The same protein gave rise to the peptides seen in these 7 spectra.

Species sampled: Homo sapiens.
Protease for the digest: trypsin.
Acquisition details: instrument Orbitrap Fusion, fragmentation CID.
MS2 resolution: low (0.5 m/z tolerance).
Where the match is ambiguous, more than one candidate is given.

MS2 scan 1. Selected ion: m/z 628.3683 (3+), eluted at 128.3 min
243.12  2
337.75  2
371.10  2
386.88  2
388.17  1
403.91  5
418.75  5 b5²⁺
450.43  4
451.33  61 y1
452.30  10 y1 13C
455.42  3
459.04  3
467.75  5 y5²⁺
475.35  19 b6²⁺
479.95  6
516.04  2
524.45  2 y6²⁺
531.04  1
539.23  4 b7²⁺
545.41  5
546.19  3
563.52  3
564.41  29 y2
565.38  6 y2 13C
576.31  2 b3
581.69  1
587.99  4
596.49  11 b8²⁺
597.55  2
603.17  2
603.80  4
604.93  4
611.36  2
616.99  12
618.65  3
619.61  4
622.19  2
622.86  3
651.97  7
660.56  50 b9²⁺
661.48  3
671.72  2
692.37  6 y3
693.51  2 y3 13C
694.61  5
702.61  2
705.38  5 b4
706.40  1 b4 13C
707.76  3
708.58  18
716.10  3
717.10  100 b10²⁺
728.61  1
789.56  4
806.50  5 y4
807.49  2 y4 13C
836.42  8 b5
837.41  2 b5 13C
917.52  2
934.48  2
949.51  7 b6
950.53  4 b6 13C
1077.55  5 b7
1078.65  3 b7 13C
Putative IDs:
- (+304.21)-TAVEMLQNQLK(+304.21) [99%]

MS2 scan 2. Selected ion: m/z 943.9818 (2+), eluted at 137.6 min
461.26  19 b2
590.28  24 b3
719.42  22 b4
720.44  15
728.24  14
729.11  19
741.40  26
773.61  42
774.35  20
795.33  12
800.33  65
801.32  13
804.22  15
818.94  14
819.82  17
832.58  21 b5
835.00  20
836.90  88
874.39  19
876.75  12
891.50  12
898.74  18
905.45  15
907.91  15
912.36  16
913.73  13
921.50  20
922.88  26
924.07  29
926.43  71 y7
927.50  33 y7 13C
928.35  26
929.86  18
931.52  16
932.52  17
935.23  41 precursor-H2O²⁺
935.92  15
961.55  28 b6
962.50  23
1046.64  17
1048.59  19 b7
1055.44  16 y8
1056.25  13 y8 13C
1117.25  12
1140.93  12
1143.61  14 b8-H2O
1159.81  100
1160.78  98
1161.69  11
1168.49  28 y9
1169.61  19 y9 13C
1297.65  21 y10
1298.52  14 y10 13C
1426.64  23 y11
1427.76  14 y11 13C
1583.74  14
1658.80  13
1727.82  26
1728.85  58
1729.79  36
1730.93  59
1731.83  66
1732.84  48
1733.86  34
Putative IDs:
- (+304.21)-GVEELESLC(+57.02)EVYR [99%]

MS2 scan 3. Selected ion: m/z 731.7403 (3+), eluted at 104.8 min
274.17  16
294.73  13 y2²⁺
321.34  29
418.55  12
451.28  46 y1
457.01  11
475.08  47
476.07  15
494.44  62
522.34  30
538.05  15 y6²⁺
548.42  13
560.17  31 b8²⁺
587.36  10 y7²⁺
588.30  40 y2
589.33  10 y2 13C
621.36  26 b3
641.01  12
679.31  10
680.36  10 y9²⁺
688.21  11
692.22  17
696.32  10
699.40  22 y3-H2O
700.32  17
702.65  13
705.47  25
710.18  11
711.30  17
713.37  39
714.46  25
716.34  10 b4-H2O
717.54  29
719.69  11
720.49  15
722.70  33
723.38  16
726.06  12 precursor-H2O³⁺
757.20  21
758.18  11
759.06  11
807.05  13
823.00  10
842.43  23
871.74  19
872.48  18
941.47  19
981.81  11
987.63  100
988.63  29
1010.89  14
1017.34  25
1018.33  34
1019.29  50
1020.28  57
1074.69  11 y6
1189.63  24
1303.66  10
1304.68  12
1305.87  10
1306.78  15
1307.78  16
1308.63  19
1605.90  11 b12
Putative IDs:
- (+304.21)-TSQLTGQVEDLEHK(+304.21) [99%]

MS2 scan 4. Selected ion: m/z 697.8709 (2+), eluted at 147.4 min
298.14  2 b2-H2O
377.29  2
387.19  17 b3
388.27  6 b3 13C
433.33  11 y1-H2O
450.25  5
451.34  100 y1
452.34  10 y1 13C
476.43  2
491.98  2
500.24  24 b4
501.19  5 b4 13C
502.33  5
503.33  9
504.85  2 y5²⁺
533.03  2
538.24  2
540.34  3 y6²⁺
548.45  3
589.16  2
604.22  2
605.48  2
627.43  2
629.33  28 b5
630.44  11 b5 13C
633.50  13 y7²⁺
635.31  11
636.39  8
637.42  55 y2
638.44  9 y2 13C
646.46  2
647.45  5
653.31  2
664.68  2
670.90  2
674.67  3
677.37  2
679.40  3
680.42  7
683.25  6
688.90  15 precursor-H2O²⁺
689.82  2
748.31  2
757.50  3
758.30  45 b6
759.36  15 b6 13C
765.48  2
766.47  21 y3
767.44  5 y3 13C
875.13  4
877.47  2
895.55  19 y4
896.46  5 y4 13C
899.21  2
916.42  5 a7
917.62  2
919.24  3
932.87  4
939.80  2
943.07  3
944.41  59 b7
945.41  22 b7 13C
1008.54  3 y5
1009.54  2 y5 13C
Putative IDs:
- (+42.01)-SWALEEWK(+304.21) [99%]

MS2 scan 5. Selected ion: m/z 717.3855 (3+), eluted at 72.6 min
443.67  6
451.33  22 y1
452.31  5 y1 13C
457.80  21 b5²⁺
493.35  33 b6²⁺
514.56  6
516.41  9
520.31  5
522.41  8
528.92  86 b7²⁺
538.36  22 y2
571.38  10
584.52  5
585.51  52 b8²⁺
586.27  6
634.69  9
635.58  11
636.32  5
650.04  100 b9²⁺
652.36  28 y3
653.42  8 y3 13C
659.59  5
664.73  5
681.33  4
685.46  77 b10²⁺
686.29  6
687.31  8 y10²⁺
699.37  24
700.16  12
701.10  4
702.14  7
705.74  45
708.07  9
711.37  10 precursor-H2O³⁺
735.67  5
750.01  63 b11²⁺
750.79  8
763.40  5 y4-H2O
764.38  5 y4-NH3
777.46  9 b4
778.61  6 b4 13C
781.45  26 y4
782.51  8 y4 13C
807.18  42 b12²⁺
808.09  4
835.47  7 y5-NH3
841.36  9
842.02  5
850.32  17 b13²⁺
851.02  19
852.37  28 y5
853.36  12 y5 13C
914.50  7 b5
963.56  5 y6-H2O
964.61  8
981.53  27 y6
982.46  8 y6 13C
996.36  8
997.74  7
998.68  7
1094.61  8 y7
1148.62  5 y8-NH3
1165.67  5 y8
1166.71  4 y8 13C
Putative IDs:
- (+304.21)-TNQEHAALEAENSK(+304.21) [99%]

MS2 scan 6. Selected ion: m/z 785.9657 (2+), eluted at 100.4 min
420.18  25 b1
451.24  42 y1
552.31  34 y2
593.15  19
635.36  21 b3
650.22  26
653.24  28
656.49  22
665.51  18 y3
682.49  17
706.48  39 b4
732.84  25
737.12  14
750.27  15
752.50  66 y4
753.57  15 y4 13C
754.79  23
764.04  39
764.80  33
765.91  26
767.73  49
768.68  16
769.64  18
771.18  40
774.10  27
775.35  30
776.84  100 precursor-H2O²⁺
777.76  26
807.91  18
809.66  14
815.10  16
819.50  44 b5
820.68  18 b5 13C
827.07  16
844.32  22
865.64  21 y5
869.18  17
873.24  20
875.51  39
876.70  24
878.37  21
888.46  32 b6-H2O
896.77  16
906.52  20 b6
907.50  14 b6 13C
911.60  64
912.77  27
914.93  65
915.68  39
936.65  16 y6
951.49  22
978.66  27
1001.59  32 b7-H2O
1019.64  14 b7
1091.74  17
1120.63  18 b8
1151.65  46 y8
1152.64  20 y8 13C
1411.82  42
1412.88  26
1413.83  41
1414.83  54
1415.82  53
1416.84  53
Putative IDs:
- (+304.21)-DSQALSLTK(+304.21) [99%]

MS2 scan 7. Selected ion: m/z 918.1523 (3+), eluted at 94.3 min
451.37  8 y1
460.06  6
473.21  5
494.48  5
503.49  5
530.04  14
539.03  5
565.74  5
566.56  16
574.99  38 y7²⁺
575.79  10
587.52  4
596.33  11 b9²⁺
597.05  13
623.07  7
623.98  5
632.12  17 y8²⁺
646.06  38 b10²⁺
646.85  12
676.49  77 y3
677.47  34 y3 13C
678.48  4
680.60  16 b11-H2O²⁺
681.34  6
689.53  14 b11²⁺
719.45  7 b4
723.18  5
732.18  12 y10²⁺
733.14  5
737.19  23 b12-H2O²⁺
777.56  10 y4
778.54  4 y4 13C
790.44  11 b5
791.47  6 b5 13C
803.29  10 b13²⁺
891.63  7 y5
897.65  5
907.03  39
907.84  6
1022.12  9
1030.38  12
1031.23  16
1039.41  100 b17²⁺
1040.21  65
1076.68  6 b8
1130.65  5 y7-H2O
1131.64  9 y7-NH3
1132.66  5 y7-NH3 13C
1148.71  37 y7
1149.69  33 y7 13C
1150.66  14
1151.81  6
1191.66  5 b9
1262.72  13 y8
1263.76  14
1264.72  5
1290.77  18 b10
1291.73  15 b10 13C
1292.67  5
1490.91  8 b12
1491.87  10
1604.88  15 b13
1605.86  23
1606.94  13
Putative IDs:
- (+304.21)-SQQAAQSADVSLNPC(+57.02)NTPQK(+304.21) [99%]

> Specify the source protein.
Centromere protein F (CENPF, P49454).